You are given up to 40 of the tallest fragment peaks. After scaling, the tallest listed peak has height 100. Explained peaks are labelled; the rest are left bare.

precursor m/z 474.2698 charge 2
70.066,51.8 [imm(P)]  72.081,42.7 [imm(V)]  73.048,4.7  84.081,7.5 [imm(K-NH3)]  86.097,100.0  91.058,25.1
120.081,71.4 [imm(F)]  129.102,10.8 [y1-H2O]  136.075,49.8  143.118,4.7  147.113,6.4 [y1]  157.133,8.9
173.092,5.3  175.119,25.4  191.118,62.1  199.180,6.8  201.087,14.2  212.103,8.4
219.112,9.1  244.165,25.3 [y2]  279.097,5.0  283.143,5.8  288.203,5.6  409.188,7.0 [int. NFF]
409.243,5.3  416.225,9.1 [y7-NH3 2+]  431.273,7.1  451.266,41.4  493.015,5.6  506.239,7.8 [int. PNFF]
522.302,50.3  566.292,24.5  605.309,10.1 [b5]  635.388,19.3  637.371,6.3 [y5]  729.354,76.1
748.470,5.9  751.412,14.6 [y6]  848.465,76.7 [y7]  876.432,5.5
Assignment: VPNFFVPK [0.99]
Modifications: none
Molecular formula: C48H70N10O10
Theoretical neutral mass: 946.5276 Da
Share of listed intensity explained: 37%
Cleavages seen: 6 of 7
Protein match: Electron transfer flavoprotein-ubiquinone oxidoreductase (PA2953, Q9HZP5)
Taxon: Pseudomonas aeruginosa
Observed mass: 946.525 Da
Order not shown by the fragments: none

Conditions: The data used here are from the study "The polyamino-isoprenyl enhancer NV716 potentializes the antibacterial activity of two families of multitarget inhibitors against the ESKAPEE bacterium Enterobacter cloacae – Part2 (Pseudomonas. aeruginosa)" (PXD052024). Sample species: Pseudomonas aeruginosa BWHPSA046. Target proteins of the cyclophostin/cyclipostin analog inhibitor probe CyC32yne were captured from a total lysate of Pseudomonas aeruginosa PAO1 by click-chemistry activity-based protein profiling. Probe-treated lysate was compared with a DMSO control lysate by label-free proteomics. Sample conditions: strain: PAO1; material: total cell lysate; extract: streptavidin enrichment of desthiobiotin-clicked proteins. The digestion used trypsin. The instrument used was Q Exactive Plus. Multiply charged fragments may be listed at their singly charged m/z, since the data were charge-deconvoluted.